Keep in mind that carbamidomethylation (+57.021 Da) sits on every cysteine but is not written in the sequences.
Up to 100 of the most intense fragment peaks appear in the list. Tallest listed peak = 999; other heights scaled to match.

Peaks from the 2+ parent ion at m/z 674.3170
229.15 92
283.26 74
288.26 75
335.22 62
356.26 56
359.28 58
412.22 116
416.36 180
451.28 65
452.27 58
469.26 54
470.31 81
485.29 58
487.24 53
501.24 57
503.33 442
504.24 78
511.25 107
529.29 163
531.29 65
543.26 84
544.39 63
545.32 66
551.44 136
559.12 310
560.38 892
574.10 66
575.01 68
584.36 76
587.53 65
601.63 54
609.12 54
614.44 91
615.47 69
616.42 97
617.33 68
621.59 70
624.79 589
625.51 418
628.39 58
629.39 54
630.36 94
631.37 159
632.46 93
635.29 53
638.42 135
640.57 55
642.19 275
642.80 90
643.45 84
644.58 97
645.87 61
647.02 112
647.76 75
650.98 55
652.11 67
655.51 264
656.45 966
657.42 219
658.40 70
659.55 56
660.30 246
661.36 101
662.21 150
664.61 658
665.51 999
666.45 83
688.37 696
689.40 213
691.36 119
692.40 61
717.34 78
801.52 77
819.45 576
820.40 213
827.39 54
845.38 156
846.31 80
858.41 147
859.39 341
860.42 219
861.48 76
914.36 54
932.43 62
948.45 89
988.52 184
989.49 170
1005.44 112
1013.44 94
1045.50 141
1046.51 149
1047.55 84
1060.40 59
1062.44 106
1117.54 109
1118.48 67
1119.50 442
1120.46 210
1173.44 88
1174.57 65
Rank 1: VEGGGEMGQSGAIR
P(correct): 99%
Other candidates: none
Calculated mass: 1346.6249 Da | Precursor error: -4.0 ppm | Bonds covered: 13 of 13 | Residues whose order the peaks leave open: none
Fragment annotation: b2 at 229.15, y2 at 288.26, y3 at 359.28, y4 at 416.36, y5-H2O at 485.29, a6 at 501.24, y5 at 503.33, y5 M+1 at 504.24, b6-H2O at 511.25, b6 at 529.29, y12²⁺ at 560.38, y13²⁺ at 624.79, y6 at 631.37, b7-H2O at 642.19, b7 at 660.30, b7 M+1 at 661.36, precursor-H2O²⁺ at 665.51, y7 at 688.37, y7 M+1 at 689.40, b8 at 717.34, y8-H2O at 801.52, y8 at 819.45, y8 M+1 at 820.40, b9-H2O at 827.39, b9 at 845.38, b9 M+1 at 846.31, b10-H2O at 914.36, b10 at 932.43, y9 at 948.45, y10-NH3 at 988.52, y10 at 1005.44, y11-NH3 at 1045.50, b12 at 1060.40, y11 at 1062.44, y12 at 1119.50, y12 M+1 at 1120.46, b13 at 1173.44, b13 M+1 at 1174.57

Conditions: Species sampled: Magallana gigas. The proteins were cleaved with trypsin. MS2 resolution: low (0.5 m/z tolerance).